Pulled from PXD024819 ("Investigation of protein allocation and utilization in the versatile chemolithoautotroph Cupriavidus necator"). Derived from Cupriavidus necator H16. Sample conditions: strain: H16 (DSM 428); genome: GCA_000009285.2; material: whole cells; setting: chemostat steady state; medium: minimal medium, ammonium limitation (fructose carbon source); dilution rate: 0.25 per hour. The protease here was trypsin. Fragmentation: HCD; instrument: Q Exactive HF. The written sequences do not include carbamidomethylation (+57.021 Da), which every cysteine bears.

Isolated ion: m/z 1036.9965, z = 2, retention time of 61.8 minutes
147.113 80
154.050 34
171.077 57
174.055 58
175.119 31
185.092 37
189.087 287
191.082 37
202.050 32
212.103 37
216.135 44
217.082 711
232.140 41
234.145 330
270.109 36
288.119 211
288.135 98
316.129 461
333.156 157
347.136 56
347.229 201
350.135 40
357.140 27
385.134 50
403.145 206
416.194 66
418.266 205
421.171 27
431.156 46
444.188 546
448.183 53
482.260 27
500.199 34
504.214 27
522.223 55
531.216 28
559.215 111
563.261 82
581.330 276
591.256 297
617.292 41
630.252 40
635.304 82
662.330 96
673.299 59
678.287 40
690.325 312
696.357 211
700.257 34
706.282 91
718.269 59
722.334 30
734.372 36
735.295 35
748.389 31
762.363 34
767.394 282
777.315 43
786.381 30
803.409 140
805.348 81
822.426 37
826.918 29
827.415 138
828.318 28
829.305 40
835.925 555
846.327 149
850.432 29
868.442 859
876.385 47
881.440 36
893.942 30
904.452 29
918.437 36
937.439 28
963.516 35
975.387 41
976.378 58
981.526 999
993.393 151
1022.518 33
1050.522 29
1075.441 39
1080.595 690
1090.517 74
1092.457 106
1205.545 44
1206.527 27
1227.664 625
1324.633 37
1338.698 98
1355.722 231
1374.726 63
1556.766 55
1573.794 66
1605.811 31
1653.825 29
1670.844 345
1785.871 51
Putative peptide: SEADPW(diox)QFVITADYALSK, very likely
Formula: C94H137N21O32; Mass error: +2.2 ppm; Matched intensity: 83%; Cleavages seen: 16 of 17; Source protein: Porin (H16_A3402, Q0K6A1); Organism: Cupriavidus necator; Observed mass: 2071.978 Da; Stretches of unproven order: S1-E2
Fragment annotation: 147.113 [y1 +K], 234.145 [y2 +S], 347.229 [y3 +L], 418.266 [y4 +A], 581.330 [y5 +Y], 696.357 [y6 +D], 767.394 [y7 +A], 868.442 [y8 +T], 981.526 [y9 +I], 1080.595 [y10 +V], 1227.664 [y11 +F], 1355.722 [y12 +Q], 1573.794 [y13 +W(diox)], 1670.844 [y14 +P], 835.925 [y14^2+], 1785.871 [y15 +D], 217.082 [b2 +SE], 288.119 [b3 +A], 403.145 [b4 +D], 500.199 [b5 +P], 718.269 [b6 +W(diox)], 846.327 [b7 +Q], 993.393 [b8 +F], 1092.457 [b9 +V], 1205.545 [b10 +I], 216.135 [y2-H2O], 850.432 [y8-H2O], 963.516 [y9-H2O], 482.260 [y9-H2O^2+], 1338.698 [y12-NH3], 1556.766 [y13-NH3], 1653.825 [y14-NH3], 826.918 [y14-H2O^2+], 827.415 [y14-NH3^2+], 270.109 [b3-H2O], 385.134 [b4-H2O], 700.257 [b6-H2O], 828.318 [b7-H2O], 829.305 [b7-NH3], 975.387 [b8-H2O], 976.378 [b8-NH3], 1075.441 [b9-NH3], 189.087 [a2], 288.135 [int(PW(diox)-CO)], 316.129 [int(PW(diox))], 347.136 [int(W(diox)Q)], 350.135 [int(ADY)], 421.171 [int(ADYA)], 431.156 [int(DPW(diox))], 444.188 [int(PW(diox)Q)], 559.215 [int(DPW(diox)Q)], 591.256 [int(PW(diox)QF)], 690.325 [int(PW(diox)QFV)], 803.409 [int(PW(diox)QFVI)]